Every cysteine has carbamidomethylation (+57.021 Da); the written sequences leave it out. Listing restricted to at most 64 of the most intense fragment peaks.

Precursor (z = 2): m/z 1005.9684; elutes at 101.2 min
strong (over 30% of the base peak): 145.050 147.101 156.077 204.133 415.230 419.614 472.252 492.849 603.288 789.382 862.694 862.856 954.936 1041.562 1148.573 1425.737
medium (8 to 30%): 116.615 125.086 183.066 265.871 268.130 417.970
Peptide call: MPSTSADAQYAVSVMGPNGK (0.90)
Molecular formula: C84H135N23O30S2; Mass error: +1.8 ppm; Residues whose order the peaks leave open: M1-V12, S13-V14, P17-N18, G19-K20
Fragment assignments:
| m/z | ion |
|---|---|
| 204.133 | y2 |
| 415.230 | y4 |
| 472.252 | y5 |
| 603.288 | y6 |
| 789.382 | y8 |

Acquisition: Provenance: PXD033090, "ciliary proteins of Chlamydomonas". In terms of species, the sample is from Chlamydomonas reinhardtii. Cilia isolated by pH shock deciliation and sucrose gradient; RIPA lysis, acetone precipitation, reduction/alkylation, trypsin digestion in SDC; nano-LC C18 (EASY-nLC1200) on Q Exactive HF-X, DDA top 20 HCD; label-free quantification. Experimental condition: strain: 21gr (CC-1690, mt+); genotype: wild type; material: cilia. Enzymatic digestion was performed using trypsin. The fragments were produced by HCD.